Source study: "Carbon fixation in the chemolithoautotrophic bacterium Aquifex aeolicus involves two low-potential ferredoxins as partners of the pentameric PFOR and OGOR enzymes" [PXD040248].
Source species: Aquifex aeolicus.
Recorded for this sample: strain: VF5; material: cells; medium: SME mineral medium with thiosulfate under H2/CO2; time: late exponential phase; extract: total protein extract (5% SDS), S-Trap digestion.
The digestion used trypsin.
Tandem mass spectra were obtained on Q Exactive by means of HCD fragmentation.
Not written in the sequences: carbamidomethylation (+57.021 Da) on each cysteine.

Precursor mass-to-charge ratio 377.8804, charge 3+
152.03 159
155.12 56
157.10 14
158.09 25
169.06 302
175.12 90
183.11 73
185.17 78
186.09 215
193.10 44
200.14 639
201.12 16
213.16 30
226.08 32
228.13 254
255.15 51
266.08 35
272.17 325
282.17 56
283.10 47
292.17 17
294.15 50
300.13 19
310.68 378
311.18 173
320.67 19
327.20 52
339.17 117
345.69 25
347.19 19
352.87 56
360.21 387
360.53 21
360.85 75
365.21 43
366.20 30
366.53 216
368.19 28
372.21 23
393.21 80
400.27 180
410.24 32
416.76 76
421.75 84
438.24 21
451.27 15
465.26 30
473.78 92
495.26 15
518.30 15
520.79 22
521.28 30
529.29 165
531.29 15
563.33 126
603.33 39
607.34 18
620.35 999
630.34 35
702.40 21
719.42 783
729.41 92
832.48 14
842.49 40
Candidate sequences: {"GQNIVGYKPR": "99%"}
Modifications: none
Precursor mass error: -0.2 ppm
Matched intensity: 75%
Bond coverage: 8 of 9
From protein: Pyruvate carboxylase c-terminal domain (pycA, O67484)
Observed mass: 1130.619 Da
Residues the ladder does not order: G1-Q2
Ions assigned:
  157.10 int VG
  158.09 a2
  169.06 b2-NH3
  175.12 y1
  185.17 int IV-CO
  186.09 b2
  200.14 int NI-CO
  213.16 int IV
  228.13 int NI
  255.15 y2-NH3
  272.17 y2
  282.17 y4++
  283.10 b3-NH3
  292.17 int YK
  300.13 b3
  310.68 y5++
  327.20 int NIV
  360.21 y6++
  372.21 precursor-NH3+++
  400.27 y3
  416.76 y7++
  465.26 y8-NH3++
  473.78 y8++
  495.26 b5-NH3
  529.29 y9-NH3++
  563.33 y4
  603.33 y5-NH3
  620.35 y5
  702.40 y6-NH3
  719.42 y6